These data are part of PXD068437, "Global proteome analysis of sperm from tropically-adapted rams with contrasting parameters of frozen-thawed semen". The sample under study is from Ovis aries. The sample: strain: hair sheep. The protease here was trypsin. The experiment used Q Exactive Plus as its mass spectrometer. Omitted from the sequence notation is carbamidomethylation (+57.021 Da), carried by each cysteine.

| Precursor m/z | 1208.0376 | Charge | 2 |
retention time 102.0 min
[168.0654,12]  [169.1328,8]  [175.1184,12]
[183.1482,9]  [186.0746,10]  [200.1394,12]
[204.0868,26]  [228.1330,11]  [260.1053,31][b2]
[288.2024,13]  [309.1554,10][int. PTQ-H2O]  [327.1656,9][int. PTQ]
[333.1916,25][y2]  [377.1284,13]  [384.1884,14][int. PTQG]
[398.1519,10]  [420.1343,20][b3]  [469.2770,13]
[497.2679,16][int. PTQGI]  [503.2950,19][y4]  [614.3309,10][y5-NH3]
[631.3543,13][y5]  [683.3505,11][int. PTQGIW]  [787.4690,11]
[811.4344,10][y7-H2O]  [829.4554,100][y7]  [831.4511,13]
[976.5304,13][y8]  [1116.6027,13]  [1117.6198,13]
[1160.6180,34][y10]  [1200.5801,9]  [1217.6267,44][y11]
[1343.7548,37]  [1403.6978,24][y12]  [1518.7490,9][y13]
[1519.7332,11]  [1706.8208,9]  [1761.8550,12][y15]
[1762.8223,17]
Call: MQCSFGWDWGPSFPTQGIWK - high
Explained intensity: 60% | Cleavages seen: 12 of 19